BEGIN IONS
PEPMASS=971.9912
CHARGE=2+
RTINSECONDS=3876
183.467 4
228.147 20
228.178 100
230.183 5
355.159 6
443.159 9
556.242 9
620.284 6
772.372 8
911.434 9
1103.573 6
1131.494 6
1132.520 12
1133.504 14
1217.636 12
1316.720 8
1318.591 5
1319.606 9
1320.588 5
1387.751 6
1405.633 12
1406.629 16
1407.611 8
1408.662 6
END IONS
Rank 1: (pyro)-QMAEIAVNAVLTVADMQR (0.90)
Molecular formula: C82H139N23O27S2 | Precursor error: +1.4 ppm | Intensity explained: 22% | Bonds covered: 7 of 17 | Protein match: T-complex protein 1 subunit epsilon (CCT5, F6UH83) | Taxon: Equus caballus | Neutral mass: 1941.968 Da | Order not shown by the fragments: Q1-E4, V10-V13, A14-R18
Peak labels:
620.284,y5
1103.573,y10
1217.636,y11
1316.720,y12
1387.751,y13
443.159,b4
556.242,b5
911.434,b9

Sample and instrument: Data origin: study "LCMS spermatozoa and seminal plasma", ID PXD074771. Sample from Equus caballus. Experimental condition: material: spermatozoa (semen pellet). Proteolysis: trypsin. MS instrument: Q Exactive HF | fragmentation: HCD.